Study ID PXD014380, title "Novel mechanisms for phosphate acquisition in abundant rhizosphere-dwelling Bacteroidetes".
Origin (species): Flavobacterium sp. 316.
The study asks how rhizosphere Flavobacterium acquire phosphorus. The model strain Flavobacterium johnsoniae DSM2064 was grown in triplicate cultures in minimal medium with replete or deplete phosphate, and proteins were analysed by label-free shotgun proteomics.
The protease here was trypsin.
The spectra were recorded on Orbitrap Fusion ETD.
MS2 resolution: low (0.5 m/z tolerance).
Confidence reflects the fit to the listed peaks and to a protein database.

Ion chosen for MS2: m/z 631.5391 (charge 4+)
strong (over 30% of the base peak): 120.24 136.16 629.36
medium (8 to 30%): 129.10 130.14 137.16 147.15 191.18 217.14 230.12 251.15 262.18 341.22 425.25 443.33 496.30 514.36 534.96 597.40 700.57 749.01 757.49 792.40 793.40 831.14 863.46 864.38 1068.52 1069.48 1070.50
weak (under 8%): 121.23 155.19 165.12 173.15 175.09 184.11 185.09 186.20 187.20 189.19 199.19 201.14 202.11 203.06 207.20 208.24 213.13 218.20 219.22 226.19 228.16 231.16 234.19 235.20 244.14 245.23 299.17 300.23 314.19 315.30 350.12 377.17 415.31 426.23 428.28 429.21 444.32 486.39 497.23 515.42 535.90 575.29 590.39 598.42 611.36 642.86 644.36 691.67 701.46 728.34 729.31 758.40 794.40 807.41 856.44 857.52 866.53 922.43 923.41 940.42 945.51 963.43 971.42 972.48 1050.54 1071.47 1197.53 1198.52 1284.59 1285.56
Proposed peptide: KGGSIADYAFNDSDPEKMTAYDK (prob. 99%)
Theoretical neutral mass: 2522.1271 Da | Mass error: +0.1 ppm | Backbone bonds with an ion: 15 of 22 | Residues the ladder does not order: K1-I5, N11-D12, D14-E16
Peak identities:
147.15,y1
262.18,y2
425.25,y3
496.30,y4
597.40,y5
728.34,y6
856.44,y7
1197.53,y10
1284.59,y11
642.86,y11++
757.49,y13++
831.14,y14++
866.53,y15++
443.33,b5
514.36,b6
629.36,b7
792.40,b8
863.46,b9
129.10,y1-H2O
244.14,y2-H2O
226.19,b3-NH3
700.57,y12++ or b20+++
120.24,immonium F
136.16,immonium Y
444.32,b5 isotope
497.23,y4 isotope
515.42,b6 isotope
729.31,y6 isotope
793.40,b8 isotope
857.52,y7 isotope
864.38,b9 isotope
1198.52,y10 isotope
1285.56,y11 isotope